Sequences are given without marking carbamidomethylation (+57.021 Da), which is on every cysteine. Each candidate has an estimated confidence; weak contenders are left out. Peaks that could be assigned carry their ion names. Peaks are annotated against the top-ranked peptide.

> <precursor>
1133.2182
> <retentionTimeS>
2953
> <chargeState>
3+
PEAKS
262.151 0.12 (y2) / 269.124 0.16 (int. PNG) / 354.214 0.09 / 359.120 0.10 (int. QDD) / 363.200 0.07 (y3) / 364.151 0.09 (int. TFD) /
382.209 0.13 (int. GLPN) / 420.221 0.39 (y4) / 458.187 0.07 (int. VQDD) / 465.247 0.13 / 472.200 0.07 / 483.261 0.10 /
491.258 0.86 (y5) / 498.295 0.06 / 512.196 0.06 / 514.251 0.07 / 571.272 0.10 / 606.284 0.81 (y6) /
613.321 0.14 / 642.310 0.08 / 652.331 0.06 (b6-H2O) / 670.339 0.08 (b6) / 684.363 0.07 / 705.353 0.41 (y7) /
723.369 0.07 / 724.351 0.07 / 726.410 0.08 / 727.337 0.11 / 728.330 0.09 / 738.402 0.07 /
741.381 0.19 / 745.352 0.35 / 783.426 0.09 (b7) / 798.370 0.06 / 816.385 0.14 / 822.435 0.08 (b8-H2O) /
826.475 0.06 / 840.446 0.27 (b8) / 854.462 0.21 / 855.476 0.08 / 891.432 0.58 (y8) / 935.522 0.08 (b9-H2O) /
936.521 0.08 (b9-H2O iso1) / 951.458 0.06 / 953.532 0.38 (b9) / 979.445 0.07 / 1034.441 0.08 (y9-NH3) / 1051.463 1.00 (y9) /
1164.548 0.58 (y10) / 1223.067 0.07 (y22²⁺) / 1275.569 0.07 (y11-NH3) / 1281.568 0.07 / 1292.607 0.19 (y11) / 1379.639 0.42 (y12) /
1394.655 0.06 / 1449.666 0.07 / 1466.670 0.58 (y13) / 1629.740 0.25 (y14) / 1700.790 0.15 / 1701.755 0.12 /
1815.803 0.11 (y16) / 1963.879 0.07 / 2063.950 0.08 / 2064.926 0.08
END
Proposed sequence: VLVQDDLGLPNGLTFDAYSSQLCWVDAGTSR (0.99)
Theoretical neutral mass: 3396.6296 Da
Error: +0.9 ppm
Measured neutral mass: 3396.633 Da
Stretches of unproven order: V1-D6, P10-F15, D16-A17, S30-R31

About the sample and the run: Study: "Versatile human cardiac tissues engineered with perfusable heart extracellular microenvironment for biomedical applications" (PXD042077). In terms of species, the sample is from Sus scrofa domesticus. Recorded for this sample: material: decellularized heart extracellular matrix hydrogel. Proteolytic enzyme: trypsin. These are HCD spectra acquired on Q Exactive HF.